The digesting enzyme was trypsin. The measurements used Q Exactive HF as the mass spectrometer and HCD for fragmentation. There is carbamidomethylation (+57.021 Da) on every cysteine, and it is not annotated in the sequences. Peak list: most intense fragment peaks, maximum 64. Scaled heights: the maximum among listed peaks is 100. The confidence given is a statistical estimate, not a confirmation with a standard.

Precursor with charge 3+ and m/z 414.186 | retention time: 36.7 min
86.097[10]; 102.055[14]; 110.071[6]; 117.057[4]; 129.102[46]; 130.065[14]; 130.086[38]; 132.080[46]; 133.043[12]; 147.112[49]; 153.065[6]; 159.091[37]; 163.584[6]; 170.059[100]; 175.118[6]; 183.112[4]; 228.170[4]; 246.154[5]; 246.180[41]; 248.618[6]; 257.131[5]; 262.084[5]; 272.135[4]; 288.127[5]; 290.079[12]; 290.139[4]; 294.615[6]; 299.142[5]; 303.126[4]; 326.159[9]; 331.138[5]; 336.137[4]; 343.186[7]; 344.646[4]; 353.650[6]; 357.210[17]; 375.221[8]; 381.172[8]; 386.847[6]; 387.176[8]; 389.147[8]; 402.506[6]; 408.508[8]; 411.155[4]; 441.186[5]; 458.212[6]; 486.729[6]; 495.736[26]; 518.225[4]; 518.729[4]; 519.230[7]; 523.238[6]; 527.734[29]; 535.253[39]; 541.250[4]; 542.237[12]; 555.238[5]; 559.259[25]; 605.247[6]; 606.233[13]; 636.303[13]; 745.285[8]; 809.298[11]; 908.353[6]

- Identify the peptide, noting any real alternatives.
  #1 WRDM[Oxidation]TCEVK - 99%

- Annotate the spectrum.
  147.112 is y1; 246.180 is y2; 375.221 is y3; 535.253 is y4; 636.303 is y5; 527.734 is y8²⁺; 343.186 is b2; 458.212 is b3; 605.247 is b4; 303.126 is b4²⁺; 353.650 is b5²⁺; 129.102 is y1-H2O; 130.086 is y1-NH3; 228.170 is y2-H2O; 357.210 is y3-H2O; 518.225 is y4-NH3; 495.736 is y8-CH4SO²⁺; 518.729 is y8-H2O²⁺; 326.159 is b2-NH3; 163.584 is b2-NH3²⁺; 441.186 is b3-NH3; 541.250 is b4-CH4SO; 294.615 is b4-NH3²⁺; 344.646 is b5-H2O²⁺; 408.508 is prec-NH3³⁺; 262.084 is int. TC; 272.135 is int. RD; 290.079 is int. CE; 389.147 is int. CEV; 102.055 is Imm-E; 133.043 is Imm-C(cam); 159.091 is Imm-W

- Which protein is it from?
  Regenerating islet-derived protein 3-beta (Reg3b, P35230, Mus musculus), residues 158 to 166.

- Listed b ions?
  b2, b3, b4 and b5.

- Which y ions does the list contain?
  y1, y2, y3, y4, y5 and y8.

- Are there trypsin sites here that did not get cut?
  Cleavage was missed after R2, for a total of 1.